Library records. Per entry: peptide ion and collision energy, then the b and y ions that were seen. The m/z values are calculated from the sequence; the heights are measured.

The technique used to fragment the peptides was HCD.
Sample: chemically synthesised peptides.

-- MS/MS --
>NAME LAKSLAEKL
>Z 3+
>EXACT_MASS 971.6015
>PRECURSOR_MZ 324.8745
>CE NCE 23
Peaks
132.102, 500 y1
185.128, 400 b2
230.642, 300 y4²⁺
260.197, 1600 y2
357.213, 200 b7²⁺
389.239, 1000 y3
394.747, 2000 y7²⁺
400.255, 600 b4
421.261, 1300 b8²⁺
430.266, 10000 y8²⁺
460.277, 2200 y4
513.340, 200 b5
573.361, 500 y5
660.393, 3401 y6

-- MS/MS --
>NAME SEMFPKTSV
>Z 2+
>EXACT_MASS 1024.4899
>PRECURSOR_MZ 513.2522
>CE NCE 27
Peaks
118.086, 400 y1
205.118, 400 y2
217.082, 7500 b2
266.160, 200 y5²⁺
306.166, 100 y3
339.695, 100 y6²⁺
348.122, 2900 b3
405.215, 500 y7²⁺
434.261, 600 y4
495.191, 400 b4
531.314, 10000 y5
678.382, 3899 y6
809.423, 3999 y7
821.386, 300 b7
908.418, 400 b8

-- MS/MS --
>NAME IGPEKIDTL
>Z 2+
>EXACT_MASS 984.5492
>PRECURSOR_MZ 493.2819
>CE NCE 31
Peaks
132.102, 2800 y1
171.113, 1899 b2
233.150, 1300 y2
397.208, 400 b4
408.229, 10000 y7²⁺
427.735, 600 b8²⁺
436.740, 800 y8²⁺
461.261, 200 y4
525.303, 2300 b5
589.356, 1801 y5
638.387, 400 b6
718.398, 1899 y6
753.414, 700 b7
815.451, 2400 y7
854.462, 1801 b8
872.472, 6401 y8

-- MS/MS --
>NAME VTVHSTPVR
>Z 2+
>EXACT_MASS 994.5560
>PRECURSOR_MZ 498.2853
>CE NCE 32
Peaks
175.119, 1801 y1
201.123, 1700 b2
348.693, 10000 y6²⁺
371.240, 700 y3
398.227, 2800 y7²⁺
437.251, 900 b4
448.751, 2400 y8²⁺
472.288, 1300 y4
559.320, 7798 y5
696.379, 5498 y6
795.447, 2300 y7
896.495, 500 y8

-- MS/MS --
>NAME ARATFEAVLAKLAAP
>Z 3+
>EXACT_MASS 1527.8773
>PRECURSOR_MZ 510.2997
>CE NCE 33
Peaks
116.071, 10000 y1
187.108, 1700 y2
228.146, 100 b2
338.674, 500 b6²⁺
371.229, 100 y4
374.193, 1300 b7²⁺
400.230, 500 b4
423.727, 500 b8²⁺
480.269, 200 b9²⁺
499.324, 800 y5
547.299, 1200 b5
570.361, 2000 y6
615.858, 400 y12²⁺
636.377, 1000 b12²⁺
671.896, 1100 b13²⁺
676.341, 4199 b6
683.445, 1899 y7
707.414, 300 b14²⁺
747.378, 9502 b7
846.447, 4800 b8
959.531, 1801 b9
1030.568, 2400 b10
1158.663, 300 b11